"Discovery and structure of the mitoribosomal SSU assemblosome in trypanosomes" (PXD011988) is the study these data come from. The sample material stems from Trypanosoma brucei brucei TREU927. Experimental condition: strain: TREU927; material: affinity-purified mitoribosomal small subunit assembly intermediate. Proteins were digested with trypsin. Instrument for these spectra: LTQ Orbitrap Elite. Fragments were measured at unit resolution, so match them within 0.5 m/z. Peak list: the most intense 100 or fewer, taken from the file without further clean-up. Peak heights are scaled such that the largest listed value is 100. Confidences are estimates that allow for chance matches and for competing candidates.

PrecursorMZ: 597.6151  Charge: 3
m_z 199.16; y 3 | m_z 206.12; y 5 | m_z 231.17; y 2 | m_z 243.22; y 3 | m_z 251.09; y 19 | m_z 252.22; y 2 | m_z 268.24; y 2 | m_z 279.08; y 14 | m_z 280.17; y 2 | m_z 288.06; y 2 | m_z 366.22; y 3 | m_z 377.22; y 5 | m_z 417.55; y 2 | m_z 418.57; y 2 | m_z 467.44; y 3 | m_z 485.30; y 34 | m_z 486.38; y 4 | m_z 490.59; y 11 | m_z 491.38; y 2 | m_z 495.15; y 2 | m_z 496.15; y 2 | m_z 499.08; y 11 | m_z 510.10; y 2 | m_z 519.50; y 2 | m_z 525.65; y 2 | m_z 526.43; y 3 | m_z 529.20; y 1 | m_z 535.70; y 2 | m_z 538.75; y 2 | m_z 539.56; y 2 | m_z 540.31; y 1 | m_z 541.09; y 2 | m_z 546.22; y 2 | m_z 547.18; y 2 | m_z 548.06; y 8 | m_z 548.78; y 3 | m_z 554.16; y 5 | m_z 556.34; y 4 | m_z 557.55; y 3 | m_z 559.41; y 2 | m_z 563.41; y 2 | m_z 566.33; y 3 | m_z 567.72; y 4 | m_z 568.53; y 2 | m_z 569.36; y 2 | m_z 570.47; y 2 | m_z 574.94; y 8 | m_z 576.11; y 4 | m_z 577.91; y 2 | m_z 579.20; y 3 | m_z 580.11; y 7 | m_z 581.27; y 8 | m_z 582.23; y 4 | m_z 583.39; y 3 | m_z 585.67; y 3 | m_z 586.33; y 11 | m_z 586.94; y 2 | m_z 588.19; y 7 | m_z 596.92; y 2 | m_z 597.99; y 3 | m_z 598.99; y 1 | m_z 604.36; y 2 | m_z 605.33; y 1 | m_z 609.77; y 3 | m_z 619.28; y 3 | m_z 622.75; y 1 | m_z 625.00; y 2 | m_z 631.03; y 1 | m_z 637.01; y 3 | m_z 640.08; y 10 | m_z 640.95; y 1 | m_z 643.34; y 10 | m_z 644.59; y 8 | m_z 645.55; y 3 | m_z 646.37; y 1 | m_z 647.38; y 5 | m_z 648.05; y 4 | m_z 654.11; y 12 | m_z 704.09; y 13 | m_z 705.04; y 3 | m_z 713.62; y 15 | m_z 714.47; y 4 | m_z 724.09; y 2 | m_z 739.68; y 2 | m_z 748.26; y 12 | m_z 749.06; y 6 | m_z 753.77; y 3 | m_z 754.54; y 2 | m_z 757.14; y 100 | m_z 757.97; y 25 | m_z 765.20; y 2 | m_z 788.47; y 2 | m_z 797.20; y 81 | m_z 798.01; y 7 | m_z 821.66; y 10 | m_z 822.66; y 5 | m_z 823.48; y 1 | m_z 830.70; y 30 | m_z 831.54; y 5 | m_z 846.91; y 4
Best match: MFSFALDWQSAPVNR plus a sodium ion in place of a proton (+21.982 Da), site not determined
Confidence in the match: fairly high
Other contenders: none in contention
Taxon: Trypanosoma brucei
Precursor neutral mass: 1789.823 Da
Fragment annotation:
a2+	251.09
b2+	279.08
b3+	366.22
y4+	485.30
y4+ M+1	486.38
y9++	548.06
y5+	556.34
b9++	574.94
y11++	640.08
y6+	643.34
b11++	654.11
y12++	713.62
y13++	757.14
y14++	830.70